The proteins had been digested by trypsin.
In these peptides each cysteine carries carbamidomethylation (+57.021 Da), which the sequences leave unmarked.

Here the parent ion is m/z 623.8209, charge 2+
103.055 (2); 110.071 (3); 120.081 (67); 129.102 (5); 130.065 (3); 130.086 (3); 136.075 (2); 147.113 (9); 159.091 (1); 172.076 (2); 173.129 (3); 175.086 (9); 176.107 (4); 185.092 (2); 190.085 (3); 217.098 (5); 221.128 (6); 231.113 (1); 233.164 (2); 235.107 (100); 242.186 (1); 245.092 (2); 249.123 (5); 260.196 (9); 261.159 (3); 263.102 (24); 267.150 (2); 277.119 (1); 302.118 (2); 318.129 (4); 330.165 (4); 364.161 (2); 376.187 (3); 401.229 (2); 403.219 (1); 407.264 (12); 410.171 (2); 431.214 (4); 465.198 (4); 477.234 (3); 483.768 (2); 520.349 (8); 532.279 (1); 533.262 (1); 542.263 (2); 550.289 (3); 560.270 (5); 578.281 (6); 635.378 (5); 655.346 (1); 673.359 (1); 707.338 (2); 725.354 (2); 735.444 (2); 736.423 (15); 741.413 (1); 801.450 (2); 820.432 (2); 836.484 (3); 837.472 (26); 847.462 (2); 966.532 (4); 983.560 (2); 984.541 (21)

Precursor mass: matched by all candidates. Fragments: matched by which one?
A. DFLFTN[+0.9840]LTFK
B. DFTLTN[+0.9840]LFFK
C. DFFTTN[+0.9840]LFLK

Selected: C, DFFTTN[+0.9840]LFLK. Series b and y, matched ions: 4 for A, 5 for B and 10 for C.

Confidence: confident
Marked peaks: 147.113 is y1 | 260.196 is y2 | 407.264 is y3 | 520.349 is y4 | 635.378 is y5 | 736.423 is y6 | 837.472 is y7 | 984.541 is y8 | 263.102 is b2 | 410.171 is b3 | 129.102 is y1-H2O | 130.086 is y1-NH3 | 242.186 is y2-H2O | 966.532 is y8-H2O | 483.768 is y8-H2O^2 | 245.092 is b2-H2O | 235.107 is a2 | 221.128 is internal-FT-CO | 231.113 is internal-FT-H2O | 233.164 is internal-LF-CO | 249.123 is internal-FT | 261.159 is internal-LF | 318.129 is internal-TTN[+0.9840] | 330.165 is internal-TN[+0.9840]L | 376.187 is internal-N[+0.9840]LF | 431.214 is internal-TTN[+0.9840]L | 465.198 is internal-FTTN[+0.9840] | 477.234 is internal-TN[+0.9840]LF | 120.081 is F immonium